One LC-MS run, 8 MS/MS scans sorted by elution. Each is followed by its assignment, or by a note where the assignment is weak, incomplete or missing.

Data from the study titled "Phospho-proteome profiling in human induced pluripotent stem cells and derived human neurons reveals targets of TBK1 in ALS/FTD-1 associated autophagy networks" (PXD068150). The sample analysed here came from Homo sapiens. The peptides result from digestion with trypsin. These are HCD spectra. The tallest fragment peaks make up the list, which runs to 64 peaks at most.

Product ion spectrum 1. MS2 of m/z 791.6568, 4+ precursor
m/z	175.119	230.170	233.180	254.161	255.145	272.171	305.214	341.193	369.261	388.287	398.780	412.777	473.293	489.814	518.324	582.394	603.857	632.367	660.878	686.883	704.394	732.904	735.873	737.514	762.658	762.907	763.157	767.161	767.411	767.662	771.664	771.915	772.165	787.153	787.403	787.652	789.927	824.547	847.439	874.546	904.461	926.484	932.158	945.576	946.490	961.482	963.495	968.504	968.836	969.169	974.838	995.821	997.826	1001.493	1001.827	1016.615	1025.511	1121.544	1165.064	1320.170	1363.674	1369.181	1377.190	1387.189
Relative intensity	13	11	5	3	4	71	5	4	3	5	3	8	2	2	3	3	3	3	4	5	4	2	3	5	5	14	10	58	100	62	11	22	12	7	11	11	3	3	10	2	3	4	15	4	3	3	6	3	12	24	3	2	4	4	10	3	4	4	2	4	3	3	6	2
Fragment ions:
- 175.119: y1
- 272.171: y2
- 735.873: y10 2+
- 737.514: b1
- 369.261: b1 2+
- 824.547: b2
- 412.777: b2 2+
- 489.814: b4 2+
- 518.324: b5 2+
- 603.857: b8 2+
- 632.367: b9 2+
- 660.878: b10 2+
- 704.394: b11 2+
- 732.904: b12 2+
- 789.927: b13 2+
- 847.439: b14 2+
- 904.461: b15 2+
- 961.482: b16 2+
- 1025.511: b17 2+
- 254.161: y2-H2O
- 255.145: y2-NH3
- 341.193: y3-H3PO4
- 874.546: y5-H3PO4
- 945.576: y6-H3PO4
- 473.293: y6-H3PO4 2+
- 1016.615: y7-H3PO4
- 686.883: y10-H3PO4 2+
- 1121.544: y22-H3PO4 2+
- 1165.064: y23-H3PO4 2+
- 767.161: precursor-H3PO4 4+
- 787.153: precursor-H2O 4+
- 787.403: precursor-NH3 4+
- 305.214: tag ion
- 767.411: precursor-H3PO4 4+ isotope
- 767.662: precursor-H3PO4 4+ 2nd isotope
- 787.652: precursor-NH3 4+ isotope
Assignment: [+304.2071]-K[+304.2071]SPGGGGGGGSGNDNNQAATK[+304.2071]S[+79.9663]PR
Certainty: 98%
Bonds covered: 16 of 23; Protein match: CREB/ATF bZIP transcription factor (CREBZF, Q9NS37); Residues the ladder does not order: P3-G4, A18-S22

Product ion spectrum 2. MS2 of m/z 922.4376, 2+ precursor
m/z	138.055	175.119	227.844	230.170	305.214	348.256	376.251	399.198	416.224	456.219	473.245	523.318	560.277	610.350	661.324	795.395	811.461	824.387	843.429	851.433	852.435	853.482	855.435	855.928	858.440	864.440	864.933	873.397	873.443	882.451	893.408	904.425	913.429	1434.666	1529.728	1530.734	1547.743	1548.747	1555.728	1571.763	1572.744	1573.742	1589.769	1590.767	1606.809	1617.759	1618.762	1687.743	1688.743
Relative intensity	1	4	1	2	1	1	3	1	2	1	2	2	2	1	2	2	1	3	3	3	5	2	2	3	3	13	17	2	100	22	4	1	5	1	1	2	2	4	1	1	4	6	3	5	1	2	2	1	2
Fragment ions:
- 175.119: y1
- 416.224: y4
- 473.245: y5
- 560.277: y6
- 661.324: y7
- 824.387: y8
- 376.251: b1
- 523.318: b2
- 610.350: b3
- 853.482: b5
- 399.198: y4-NH3
- 456.219: y5-NH3
- 893.408: y9-H3PO4
- 1571.763: b13-H3PO4
- 348.256: a1
- 873.443: precursor-H3PO4 2+
- 913.429: precursor-H2O 2+
- 305.214: tag ion
Assignment: [+304.2071]-AFSSRS[+79.9663]YTSGPGSR
Certainty: 99%
Bonds covered: 10 of 13; Protein match: Keratin, type II cytoskeletal 8 (KRT8, P05787); Residues the ladder does not order: S4-R5, P11-S13

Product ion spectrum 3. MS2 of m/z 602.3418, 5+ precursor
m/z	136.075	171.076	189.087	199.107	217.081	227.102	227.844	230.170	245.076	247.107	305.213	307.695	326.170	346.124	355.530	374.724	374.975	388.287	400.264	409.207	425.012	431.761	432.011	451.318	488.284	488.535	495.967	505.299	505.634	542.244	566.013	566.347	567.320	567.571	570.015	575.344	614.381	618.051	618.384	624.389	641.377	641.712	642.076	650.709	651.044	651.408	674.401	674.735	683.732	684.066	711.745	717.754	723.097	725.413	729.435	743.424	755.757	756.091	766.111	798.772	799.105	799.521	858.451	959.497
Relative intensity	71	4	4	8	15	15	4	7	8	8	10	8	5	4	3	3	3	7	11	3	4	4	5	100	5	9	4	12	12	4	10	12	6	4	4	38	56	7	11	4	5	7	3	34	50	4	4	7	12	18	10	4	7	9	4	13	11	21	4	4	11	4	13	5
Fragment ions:
- 451.318: y1
- 614.381: y2
- 307.695: y2 2+
- 743.424: y3
- 858.451: y4
- 959.497: y5
- 505.299: b7 3+
- 575.344: b9 3+
- 650.709: b11 3+
- 683.732: b12 3+
- 755.757: b14 3+
- 798.772: b15 3+
- 725.413: y3-H2O
- 799.521: b4-H3PO4
- 400.264: b4-H3PO4 2+
- 189.087: int. TD-CO
- 199.107: int. PE-CO
- 217.081: int. TD
- 227.102: int. PE
- 245.076: int. DE
- 326.170: int. PEV
- 346.124: int. TDE
- 542.244: int. PEVTD
- 136.075: imm Y
- 305.213: tag ion
- 505.634: b7 3+ isotope
- 651.044: b11 3+ isotope
- 684.066: b12 3+ isotope
- 756.091: b14 3+ isotope
Assignment: [+304.2071]-IRRS[+79.9663]PSK[+304.2071]PLPEVTDEYK[+304.2071]
Certainty: 95%
Bonds covered: 8 of 16; Protein match: Lupus La protein (SSB, P05455); Residues the ladder does not order: I1-K7, P8-L9, P10-E11

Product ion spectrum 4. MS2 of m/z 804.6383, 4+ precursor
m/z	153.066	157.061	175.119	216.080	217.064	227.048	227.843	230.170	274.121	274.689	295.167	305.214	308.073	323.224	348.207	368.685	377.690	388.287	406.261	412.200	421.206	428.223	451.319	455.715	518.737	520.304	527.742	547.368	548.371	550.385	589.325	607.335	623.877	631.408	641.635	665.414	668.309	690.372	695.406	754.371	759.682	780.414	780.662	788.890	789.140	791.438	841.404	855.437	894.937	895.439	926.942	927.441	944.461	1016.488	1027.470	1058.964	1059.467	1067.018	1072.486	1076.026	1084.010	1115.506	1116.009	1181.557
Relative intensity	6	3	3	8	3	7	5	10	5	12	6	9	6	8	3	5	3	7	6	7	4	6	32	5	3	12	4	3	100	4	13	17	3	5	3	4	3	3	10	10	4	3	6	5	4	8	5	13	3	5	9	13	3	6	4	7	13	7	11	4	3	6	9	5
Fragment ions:
- 451.319: y1
- 548.371: y2
- 274.689: y2 2+
- 695.406: y3
- 348.207: y3 2+
- 855.437: y4
- 428.223: y4 2+
- 895.439: y12 2+
- 406.261: b1
- 520.304: b2
- 607.335: b3
- 754.371: b4
- 841.404: b5
- 1072.486: b8
- 631.408: y3-CH4SO
- 791.438: y4-CH4SO
- 589.325: b3-H2O
- 690.372: b4-CH4SO
- 926.942: b16-H3PO4 2+
- 1058.964: b18-H2O 2+
- 1059.467: b18-NH3 2+
- 1115.506: b19-H2O 2+
- 1116.009: b19-NH3 2+
- 274.121: int. IC[+57.0215]
- 308.073: int. C[+57.0215]M[+15.9949]
- 305.214: tag ion
- 927.441: b16-H3PO4 2+ isotope
Assignment: [+304.2071]-TNSM[+15.9949]SSSGLGSPNRSS[+79.9663]PSIIC[+57.0215]M[+15.9949]PK[+304.2071]
Certainty: 35%
Could also be: [+304.2071]-TNSM[+15.9949]SSSGLGS[+79.9663]PNRSSPSIIC[+57.0215]M[+15.9949]PK[+304.2071] (20%); [+304.2071]-TNSM[+15.9949]SS[+79.9663]SGLGSPNRSSPSIIC[+57.0215]M[+15.9949]PK[+304.2071] (20%); [+304.2071]-TNSM[+15.9949]SSSGLGSPNRS[+79.9663]SPSIIC[+57.0215]M[+15.9949]PK[+304.2071] (10%)
Protein match: CCR4-NOT transcription complex subunit 2 (CNOT2, Q9NZN8)

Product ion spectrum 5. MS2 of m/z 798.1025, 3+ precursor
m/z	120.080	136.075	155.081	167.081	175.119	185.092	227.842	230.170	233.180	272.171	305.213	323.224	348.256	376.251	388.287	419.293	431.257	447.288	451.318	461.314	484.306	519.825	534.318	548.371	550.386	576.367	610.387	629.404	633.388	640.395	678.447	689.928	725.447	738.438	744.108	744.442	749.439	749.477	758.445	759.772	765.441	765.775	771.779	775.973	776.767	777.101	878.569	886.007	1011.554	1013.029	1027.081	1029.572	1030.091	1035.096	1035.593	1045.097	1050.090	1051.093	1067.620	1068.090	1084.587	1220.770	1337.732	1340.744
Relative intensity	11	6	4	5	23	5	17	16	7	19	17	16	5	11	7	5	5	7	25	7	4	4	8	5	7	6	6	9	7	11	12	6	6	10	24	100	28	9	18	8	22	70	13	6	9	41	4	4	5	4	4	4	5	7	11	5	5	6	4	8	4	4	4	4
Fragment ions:
- 175.119: y1
- 878.569: y5
- 610.387: y8 2+
- 461.314: b1
- 629.404: b3-H3PO4
- 765.441: precursor-H3PO4 3+
- 776.767: precursor-CH4SO 3+
- 305.213: tag ion
Assignment: [+304.2071]-RVS[+79.9663]SPM[+15.9949]DEVLASLK[+304.2071]R
Certainty: 45%
Could also be: [+304.2071]-RVSS[+79.9663]PM[+15.9949]DEVLASLK[+304.2071]R (45%)
Protein match: Junction-mediating and -regulatory protein (JMY, Q8N9B5)

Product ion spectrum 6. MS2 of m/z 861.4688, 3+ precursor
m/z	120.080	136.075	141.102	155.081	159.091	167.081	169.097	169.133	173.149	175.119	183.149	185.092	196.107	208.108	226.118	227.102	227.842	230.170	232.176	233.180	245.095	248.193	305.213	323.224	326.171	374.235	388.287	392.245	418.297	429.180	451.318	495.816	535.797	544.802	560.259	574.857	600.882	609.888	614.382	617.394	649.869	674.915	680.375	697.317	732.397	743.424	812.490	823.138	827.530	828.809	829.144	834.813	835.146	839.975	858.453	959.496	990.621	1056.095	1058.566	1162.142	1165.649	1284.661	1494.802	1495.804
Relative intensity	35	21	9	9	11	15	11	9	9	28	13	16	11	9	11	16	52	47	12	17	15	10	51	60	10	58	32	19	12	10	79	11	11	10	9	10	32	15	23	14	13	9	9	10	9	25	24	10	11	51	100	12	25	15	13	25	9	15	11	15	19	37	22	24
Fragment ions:
- 451.318: y1
- 614.382: y2
- 743.424: y3
- 858.453: y4
- 959.496: y5
- 1058.566: y6
- 1284.661: y8
- 1494.802: y10
- 1056.095: y13 2+
- 544.802: b4 2+
- 649.869: b6 2+
- 990.621: b4-H3PO4
- 495.816: b4-H3PO4 2+
- 535.797: b4-H2O 2+
- 600.882: b6-H3PO4 2+
- 828.809: precursor-H3PO4 3+
- 326.171: int. PEV
- 617.394: int. PSK[+304.2071]
- 827.530: int. PSK[+304.2071]PL
- 136.075: imm Y
- 305.213: tag ion
- 829.144: precursor-H3PO4 3+ isotope
- 1495.804: y10 isotope
Assignment: [+304.2071]-S[+79.9663]PSK[+304.2071]PLPEVTDEYK[+304.2071]
Certainty: 85%
Could also be: [+304.2071]-SPS[+79.9663]K[+304.2071]PLPEVTDEYK[+304.2071] (15%)
Bonds covered: 9 of 13; Protein match: Lupus La protein (SSB, P05455); Residues the ladder does not order: P2-K4, P5-L6, P7-E8

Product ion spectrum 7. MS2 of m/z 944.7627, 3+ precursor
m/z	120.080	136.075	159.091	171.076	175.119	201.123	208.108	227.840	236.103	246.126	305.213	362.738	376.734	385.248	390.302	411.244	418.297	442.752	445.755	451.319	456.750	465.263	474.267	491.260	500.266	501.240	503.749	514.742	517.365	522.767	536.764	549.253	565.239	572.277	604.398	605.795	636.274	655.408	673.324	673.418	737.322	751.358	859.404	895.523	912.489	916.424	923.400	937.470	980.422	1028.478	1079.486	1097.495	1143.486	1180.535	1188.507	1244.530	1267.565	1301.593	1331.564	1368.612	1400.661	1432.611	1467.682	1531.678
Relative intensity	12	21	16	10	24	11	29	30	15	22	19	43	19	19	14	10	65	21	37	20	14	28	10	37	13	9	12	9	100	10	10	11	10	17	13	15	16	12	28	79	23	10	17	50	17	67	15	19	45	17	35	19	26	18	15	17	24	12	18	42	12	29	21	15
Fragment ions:
- 175.119: y1
- 565.239: y4
- 636.274: y5
- 737.322: y6
- 923.400: y7
- 980.422: y8
- 1143.486: y9
- 1244.530: y10
- 1331.564: y11
- 1432.611: y12
- 1531.678: y13
- 418.297: b1
- 517.365: b2
- 604.398: b3
- 1028.478: b6
- 1188.507: b7
- 1301.593: b8
- 1400.661: b9
- 501.240: y4-CH4SO
- 572.277: y5-CH4SO
- 673.324: y6-CH4SO
- 859.404: y7-CH4SO
- 916.424: y8-CH4SO
- 1079.486: y9-CH4SO
- 1180.535: y10-CH4SO
- 1267.565: y11-CH4SO
- 1368.612: y12-CH4SO
- 1467.682: y13-CH4SO
- 673.418: b4-H3PO4
- 390.302: a1
- 201.123: int. VT
- 136.075: imm Y
- 159.091: imm W
- 305.213: tag ion
Assignment: [+304.2071]-LVSS[+79.9663]PC[+57.0215]C[+57.0215]IVTSTYGWTANM[+15.9949]ER
Certainty: 98%
Bonds covered: 16 of 20; Protein match: Heat shock protein HSP 90-beta (HSP90AB1, P08238); Residues the ladder does not order: S4-C6, N18-E20

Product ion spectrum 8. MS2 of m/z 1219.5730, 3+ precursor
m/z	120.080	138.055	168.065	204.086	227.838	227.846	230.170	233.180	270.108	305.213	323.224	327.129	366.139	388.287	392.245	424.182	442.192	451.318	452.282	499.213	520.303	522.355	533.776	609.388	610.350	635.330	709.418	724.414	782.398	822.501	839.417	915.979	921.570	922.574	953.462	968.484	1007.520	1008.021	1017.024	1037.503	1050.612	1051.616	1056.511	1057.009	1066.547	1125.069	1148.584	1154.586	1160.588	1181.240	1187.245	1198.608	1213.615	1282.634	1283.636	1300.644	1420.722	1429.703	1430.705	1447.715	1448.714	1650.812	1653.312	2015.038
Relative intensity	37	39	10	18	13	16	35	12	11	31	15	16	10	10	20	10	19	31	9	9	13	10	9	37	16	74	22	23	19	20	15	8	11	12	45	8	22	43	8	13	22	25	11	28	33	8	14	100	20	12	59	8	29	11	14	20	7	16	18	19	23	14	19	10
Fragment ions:
- 451.318: y1
- 522.355: y2
- 609.388: y3
- 724.414: y4
- 968.484: y6
- 392.245: b1
- 520.303: b2
- 635.330: b3
- 782.398: b4
- 839.417: b5
- 953.462: b6
- 1066.547: b7
- 1213.615: b8
- 1300.644: b9
- 1447.715: b10
- 1037.503: y7-H3PO4
- 1056.511: y13-H3PO4 2+
- 1282.634: b9-H2O
- 1429.703: b10-H2O
- 120.080: imm F
- 305.213: tag ion
- 1057.009: y13-H3PO4 2+ isotope
- 1283.636: b9-H2O isotope
- 1430.705: b10-H2O isotope
- 1448.714: b10 isotope
Assignment: [+304.2071]-SQDFGNLFSFPSYS[+79.9663]QK[+304.2071]S[+79.9663]EDDSAK[+304.2071]
Certainty: 50%
Could also be: [+304.2071]-SQDFGNLFSFPS[+79.9663]YSQK[+304.2071]S[+79.9663]EDDSAK[+304.2071] (30%); [+304.2071]-SQDFGNLFSFPSY[+79.9663]SQK[+304.2071]S[+79.9663]EDDSAK[+304.2071] (10%)
Protein match: DNA topoisomerase 2-beta (TOP2B, Q02880)